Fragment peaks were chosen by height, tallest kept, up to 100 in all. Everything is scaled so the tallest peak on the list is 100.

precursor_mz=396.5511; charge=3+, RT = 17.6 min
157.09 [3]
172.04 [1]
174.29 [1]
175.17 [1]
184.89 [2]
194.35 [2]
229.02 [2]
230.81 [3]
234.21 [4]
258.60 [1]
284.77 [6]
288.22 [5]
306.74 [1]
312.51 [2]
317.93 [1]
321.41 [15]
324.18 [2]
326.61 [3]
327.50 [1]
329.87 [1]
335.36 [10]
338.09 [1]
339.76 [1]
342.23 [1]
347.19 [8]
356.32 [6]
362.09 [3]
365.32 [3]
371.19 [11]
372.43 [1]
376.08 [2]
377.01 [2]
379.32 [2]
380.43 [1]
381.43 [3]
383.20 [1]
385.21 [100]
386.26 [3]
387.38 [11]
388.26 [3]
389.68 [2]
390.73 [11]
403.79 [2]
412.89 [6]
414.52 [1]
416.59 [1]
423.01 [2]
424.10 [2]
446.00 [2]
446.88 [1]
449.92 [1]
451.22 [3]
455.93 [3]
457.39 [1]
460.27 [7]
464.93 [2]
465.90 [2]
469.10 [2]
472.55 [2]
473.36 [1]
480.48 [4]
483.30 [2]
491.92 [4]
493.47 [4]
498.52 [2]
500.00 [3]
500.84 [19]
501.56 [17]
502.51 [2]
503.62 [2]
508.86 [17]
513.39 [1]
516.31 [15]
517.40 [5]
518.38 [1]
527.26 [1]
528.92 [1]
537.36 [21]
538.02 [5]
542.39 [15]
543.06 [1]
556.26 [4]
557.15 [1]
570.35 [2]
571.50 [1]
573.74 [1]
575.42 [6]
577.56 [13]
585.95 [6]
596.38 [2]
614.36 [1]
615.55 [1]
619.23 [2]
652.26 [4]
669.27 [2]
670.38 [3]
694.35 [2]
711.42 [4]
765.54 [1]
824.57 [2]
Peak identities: y2 234.21 | y5^2 288.22 | y3 347.19 | parent-18^3 390.73 | y4 460.27 | y8^2 480.48 | y9^2 508.86 | y10^2 537.36 | y5 575.42
Peptide call: NGGDRIDIISK
Chance of being right: 99%
Modifications: none
Formula: C49H86N16O18
Theoretical neutral mass: 1186.6306 Da
Precursor error: +0.7 ppm
Matched intensity: 17%
Bond coverage: 7 of 10
From protein: Pyruvate kinase (pyk, A0A5D0WHD3)
Taxon: Acetobacterium wieringae
Measured neutral mass: 1186.631 Da

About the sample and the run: Organisms in this study: Acetobacterium wieringae and Anaerotignum neopropionicum DSM 3847. Sample conditions: strain: Acetobacterium wieringae strain JM + Anaerotignum neopropionicum DSM 3847; material: cell pellet; treatment: carbon monoxide with 20 mM acetate; medium: basal medium with 1 mM formate, 0.1 g/L yeast extract, 20 mM acetate, CO/N2/CO2 (50:30:20) headspace; time: day 4; extract: SDS lysate, in-gel trypsin digest; fraction: gel slice 2. Protease used: trypsin. The measurements used LTQ Orbitrap as the mass spectrometer and CID for fragmentation. Fragments were measured at unit resolution, so match them within 0.5 m/z.